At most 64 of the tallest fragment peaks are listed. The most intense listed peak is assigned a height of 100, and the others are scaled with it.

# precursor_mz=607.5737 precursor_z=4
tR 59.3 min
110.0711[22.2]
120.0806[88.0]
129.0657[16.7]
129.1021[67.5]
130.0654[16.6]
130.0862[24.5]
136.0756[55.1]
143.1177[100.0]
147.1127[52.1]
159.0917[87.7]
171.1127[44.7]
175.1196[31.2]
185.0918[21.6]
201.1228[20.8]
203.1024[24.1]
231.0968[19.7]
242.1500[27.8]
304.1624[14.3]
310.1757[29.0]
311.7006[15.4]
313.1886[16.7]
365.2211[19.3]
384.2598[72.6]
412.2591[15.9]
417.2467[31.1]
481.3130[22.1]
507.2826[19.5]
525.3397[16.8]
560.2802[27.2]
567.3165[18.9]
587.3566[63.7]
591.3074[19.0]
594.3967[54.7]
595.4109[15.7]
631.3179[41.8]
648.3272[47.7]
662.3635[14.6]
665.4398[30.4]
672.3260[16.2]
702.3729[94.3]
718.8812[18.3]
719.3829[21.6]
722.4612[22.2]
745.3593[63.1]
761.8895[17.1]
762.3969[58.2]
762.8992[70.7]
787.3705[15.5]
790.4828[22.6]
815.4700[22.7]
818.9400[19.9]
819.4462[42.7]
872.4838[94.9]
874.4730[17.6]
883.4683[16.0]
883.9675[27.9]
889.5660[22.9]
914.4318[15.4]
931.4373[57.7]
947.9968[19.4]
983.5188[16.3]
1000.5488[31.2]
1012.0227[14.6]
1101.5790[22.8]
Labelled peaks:
872.4838,y8
702.3729,y6
384.2598,b4
587.3566,y5
594.3967,b6
175.1196,y1
1000.5488,y9
417.2467,y3
665.4398,b7
242.1500,internal LAG
1101.5790,y10
815.4700,y7
722.4612,b8
481.3130,b5
983.5188,y9-NH3
412.2591,b9 2+
304.1624,y2
Putative IDs: {"KGVVPLAGTDGETTTQGLDGLLER": "99%"}
Chemical formula: C103H175N29O38 | Monoisotopic mass: 2426.2653 Da | Precursor error: +0.2 ppm | Matched intensity: 31% | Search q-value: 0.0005 | Organism: Mus musculus | Cleavage: one end was not made by the enzyme | Residues the ladder does not order: K1-V4, D10-T14, G20-L21

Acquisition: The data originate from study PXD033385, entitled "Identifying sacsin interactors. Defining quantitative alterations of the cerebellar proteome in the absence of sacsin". The study covers Homo sapiens and Mus musculus. Conditions of this sample: strain: C57BL/6; material: cerebellum; genotype: wild type; extract: whole tissue lysate (8 M urea); method: Orbitrap Exploris 480. Digestion was done with trypsin. Spectra were acquired by HCD fragmentation.